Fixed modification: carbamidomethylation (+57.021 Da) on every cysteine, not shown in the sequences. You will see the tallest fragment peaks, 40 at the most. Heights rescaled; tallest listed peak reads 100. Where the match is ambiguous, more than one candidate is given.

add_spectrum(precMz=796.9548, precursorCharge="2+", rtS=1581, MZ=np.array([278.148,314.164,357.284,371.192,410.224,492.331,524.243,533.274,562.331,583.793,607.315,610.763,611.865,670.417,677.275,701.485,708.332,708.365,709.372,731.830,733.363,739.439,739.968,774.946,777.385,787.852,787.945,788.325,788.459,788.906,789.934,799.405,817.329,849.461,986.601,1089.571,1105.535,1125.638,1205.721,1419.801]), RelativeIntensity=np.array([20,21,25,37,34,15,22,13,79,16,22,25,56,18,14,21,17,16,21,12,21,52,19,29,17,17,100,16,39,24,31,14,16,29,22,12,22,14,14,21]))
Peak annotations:
986.601 → y9
562.331 → y10++ +H
611.865 → y11++ +V
739.439 → y14++ +GVV
371.192 → b4
607.315 → b6 +VH
708.365 → b7 +T
787.945 → p-H2O++
788.459 → p-NH3++
Assignment: DGVVVHTGELVALKR
Probability: 90%
Modifications: none | Chemical formula: C70H121N21O21 | Share of listed intensity explained: 41% | Bonds covered: 5 of 14 | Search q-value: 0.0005 | Precursor neutral mass: 1591.895 Da

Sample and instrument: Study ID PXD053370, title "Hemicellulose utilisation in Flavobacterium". The sample was taken from Flavobacterium sp. F52. Sample conditions: strain: DSM2064 (UW101); material: whole cells; medium: minimal A medium with xyloglucan. Proteins were subjected to digestion with trypsin. Acquired on Orbitrap Fusion.